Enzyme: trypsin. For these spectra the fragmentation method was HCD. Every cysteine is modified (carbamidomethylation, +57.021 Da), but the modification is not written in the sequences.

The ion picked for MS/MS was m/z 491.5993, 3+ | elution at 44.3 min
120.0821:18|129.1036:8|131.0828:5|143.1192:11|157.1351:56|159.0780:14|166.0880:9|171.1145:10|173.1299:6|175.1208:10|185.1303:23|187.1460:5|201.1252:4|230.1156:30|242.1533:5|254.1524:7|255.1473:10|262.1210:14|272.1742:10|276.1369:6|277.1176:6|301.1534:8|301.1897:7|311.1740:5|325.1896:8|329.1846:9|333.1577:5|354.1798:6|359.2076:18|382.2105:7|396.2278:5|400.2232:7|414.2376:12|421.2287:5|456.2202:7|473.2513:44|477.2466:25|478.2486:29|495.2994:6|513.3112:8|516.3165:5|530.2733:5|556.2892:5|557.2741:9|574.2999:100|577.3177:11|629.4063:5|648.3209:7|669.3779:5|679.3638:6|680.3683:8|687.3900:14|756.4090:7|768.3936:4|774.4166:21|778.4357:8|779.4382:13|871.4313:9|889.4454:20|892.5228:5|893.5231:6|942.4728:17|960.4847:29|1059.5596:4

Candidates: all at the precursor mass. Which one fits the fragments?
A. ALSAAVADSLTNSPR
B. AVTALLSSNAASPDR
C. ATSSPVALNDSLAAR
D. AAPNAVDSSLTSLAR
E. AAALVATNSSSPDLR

Answer: A
Series b and y, matched ions: 13 for A, 2 for B, 1 for C, 2 for D and 1 for E.

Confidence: 99%
Identified fragments: {"internal SA-CO": 131.08, "internal AV-CO": 143.12, "a2": 157.14, "internal SA": 159.08, "internal AV": 171.11, "internal LS-CO": 173.13, "y1": 175.12, "b2": 185.13, "internal LS": 201.13, "internal SAA": 230.12, "internal AAV": 242.15, "b3-H2O": 254.15, "y2-NH3": 255.15, "y2": 272.17, "internal LTN-H2O": 311.17, "b4-H2O": 325.19, "internal LTN": 329.18, "y3": 359.21, "b5-H2O": 396.23, "b5": 414.24, "y4-NH3": 456.22, "y4": 473.25, "b6-H2O": 495.30, "b6": 513.31, "y5-H2O": 556.29, "y5-NH3": 557.27, "y5": 574.30, "y6-H2O": 669.38, "y6": 687.39, "y7-H2O": 756.41, "b9-H2O": 768.39, "y7": 774.42, "y8-H2O": 871.43, "y8": 889.45, "y9-H2O": 942.47, "y9": 960.48, "y10": 1059.56}